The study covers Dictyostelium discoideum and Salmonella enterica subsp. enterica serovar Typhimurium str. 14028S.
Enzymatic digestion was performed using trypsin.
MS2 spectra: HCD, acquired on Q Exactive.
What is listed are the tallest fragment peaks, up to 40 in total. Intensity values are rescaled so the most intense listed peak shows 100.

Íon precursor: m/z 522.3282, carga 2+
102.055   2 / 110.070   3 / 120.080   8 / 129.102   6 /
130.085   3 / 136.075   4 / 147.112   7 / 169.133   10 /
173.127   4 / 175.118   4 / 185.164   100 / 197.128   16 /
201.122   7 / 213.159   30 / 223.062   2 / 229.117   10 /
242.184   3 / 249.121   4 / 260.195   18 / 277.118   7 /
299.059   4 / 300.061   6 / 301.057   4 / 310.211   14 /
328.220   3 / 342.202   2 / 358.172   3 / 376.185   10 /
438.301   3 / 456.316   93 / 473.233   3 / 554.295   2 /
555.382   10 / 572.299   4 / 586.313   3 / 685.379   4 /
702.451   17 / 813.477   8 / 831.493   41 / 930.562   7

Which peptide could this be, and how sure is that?
- IVEFVPVLK, very strong

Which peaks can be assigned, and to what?
a(2) (185.164); y(4) (456.316); y(7) (831.493); b(2) (213.159); y(2) (260.195); y(6) (702.451); internal VP (197.128); internal PVL (310.211); internal VEF (376.185); y(5) (555.382); internal VE (229.117); internal VP-CO (169.133); y(7)-H2O (813.477); F immonium (120.080); y(8) (930.562); y(1) (147.112); internal VE-CO (201.122); internal EF (277.118); y(1)-H2O (129.102); internal EF-CO (249.121); y(2)-H2O (242.184); y(1)-NH3 (130.085); internal VEF-H2O (358.172); E immonium (102.055); b(3) (342.202)

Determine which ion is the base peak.
The peak at m/z 185.164 is assigned to a(2), which represents the first 2 residues (IV), charge 1+, minus CO.

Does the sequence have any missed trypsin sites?
No site was missed.